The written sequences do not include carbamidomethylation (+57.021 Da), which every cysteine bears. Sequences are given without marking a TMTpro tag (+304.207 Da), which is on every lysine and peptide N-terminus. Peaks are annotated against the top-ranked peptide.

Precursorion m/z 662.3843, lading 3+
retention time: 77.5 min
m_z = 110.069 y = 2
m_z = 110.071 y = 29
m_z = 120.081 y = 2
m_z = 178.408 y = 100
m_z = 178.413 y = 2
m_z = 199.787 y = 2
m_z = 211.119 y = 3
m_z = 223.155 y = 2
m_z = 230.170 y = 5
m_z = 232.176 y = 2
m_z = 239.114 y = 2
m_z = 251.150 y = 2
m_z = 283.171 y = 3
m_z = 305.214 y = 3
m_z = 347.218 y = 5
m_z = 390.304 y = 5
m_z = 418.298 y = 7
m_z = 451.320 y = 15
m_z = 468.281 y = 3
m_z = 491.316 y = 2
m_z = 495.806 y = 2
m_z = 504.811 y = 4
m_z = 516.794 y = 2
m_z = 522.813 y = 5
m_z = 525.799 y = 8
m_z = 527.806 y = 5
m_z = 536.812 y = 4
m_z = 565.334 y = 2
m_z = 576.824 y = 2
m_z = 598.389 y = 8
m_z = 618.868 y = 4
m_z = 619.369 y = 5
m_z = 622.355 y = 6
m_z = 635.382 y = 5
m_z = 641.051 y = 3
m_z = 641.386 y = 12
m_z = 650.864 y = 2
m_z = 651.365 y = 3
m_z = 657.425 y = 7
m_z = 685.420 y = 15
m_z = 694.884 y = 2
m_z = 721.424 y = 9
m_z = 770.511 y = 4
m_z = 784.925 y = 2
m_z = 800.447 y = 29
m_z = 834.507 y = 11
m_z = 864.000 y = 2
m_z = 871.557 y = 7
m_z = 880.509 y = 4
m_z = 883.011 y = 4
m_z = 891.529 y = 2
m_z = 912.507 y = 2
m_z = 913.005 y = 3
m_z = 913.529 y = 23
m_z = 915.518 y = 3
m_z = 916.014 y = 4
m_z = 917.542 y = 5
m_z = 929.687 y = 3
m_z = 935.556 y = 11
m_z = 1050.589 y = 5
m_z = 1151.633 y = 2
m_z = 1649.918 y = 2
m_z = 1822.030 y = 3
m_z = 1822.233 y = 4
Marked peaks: y(1) (451.320), y(2) (598.389), y(3) (685.420), y(4) (800.447), y(5) (913.529), y(6) (1050.589), y(6)(2+) (525.799), y(7) (1151.633), b(1) (418.298), b(2) (565.334), b(3) (622.355), b(4) (721.424), b(5) (834.507), b(6) (935.556), b(7)(2+) (536.812), b(9)(2+) (650.864), y(6)-H2O(2+) (516.794), b(4)-CH4SO (657.425), b(5)-CH4SO (770.511), b(6)-CH4SO (871.557), b(6)-H2O (917.542), b(7)-H2O(2+) (527.806), a(1) (390.304), prec-CH4SO(3+) (641.051), internal TH-CO (211.119), internal HL-CO (223.155), internal TH (239.114), internal HL (251.150), imm. H (110.071), imm. F (120.081), cleaved tag (305.214), b(9)(2+) iso1 (651.365)
Proposed peptide: IM[Oxidation]GVLTHLDSFK - very strong
PTMs: oxidation on M2
Formula: C78[13C]14H151N17[15N]4O24S
Error: -0.1 ppm
Matched intensity: 54%
Bond coverage: 11 of 11
Neutral mass: 1984.131 Da
Order not fixed by the main ion series: none

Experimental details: Sample species: Homo sapiens. Conditions of this sample: strain: HCT116; material: cell lysate; extract: soluble fraction after 48-58 °C heat gradient; multiplexed treatments: water control, O-acetyl-ADP-ribose, ADP-ribose, nicotinamide, NAD, AMP (1 mM each). Digest: trypsin. The instrument was Orbitrap Fusion Lumos, and the fragmentation method was HCD.